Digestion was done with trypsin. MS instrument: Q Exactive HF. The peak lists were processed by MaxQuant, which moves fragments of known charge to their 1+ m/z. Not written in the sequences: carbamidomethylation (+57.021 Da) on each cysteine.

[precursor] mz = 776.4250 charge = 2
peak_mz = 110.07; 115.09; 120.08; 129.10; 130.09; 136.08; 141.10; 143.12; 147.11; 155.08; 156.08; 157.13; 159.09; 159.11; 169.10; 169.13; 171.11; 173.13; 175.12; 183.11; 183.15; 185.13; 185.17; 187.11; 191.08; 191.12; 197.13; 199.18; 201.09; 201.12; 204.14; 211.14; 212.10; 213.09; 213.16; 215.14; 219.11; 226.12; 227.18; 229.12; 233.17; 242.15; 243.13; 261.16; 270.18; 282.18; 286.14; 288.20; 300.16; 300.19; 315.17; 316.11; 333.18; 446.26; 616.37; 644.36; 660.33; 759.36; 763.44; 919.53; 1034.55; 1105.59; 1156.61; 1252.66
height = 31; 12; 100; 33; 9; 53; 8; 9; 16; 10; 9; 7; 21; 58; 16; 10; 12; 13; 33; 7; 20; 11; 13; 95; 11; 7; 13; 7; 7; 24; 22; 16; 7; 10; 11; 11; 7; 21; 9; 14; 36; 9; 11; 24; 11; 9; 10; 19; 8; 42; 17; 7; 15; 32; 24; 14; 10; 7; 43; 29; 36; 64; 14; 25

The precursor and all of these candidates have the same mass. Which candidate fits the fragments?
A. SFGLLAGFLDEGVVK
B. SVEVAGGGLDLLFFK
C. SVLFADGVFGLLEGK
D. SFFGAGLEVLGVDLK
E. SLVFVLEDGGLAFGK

The peptide is SVLFADGVFGLLEGK (C).

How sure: high
Assigned peaks:
ion	m/z
immonium F	120.08
y(1)-H2O+	129.10
y(1)-NH3+	130.09
internal GL-CO	143.12
y(1)+	147.11
a(2)+	159.11
b(2)-H2O+	169.10
internal GL	171.11
internal VL-CO	185.17
b(2)+	187.11
internal FA-CO	191.12
internal LL-CO	199.18
y(2)+	204.14
internal VL	213.16
internal LE-CO	215.14
internal FA	219.11
internal LL	227.18
internal LF-CO	233.17
internal LE	243.13
internal LF	261.16
b(3)-H2O+	282.18
internal LEG	300.16
b(3)+	300.19
y(3)-H2O+	315.17
y(3)+	333.18
y(4)+	446.26
y(6)+	616.37
y(7)+	763.44
y(9)+	919.53
y(10)+	1034.55
y(11)+	1105.59
y(12)+	1252.66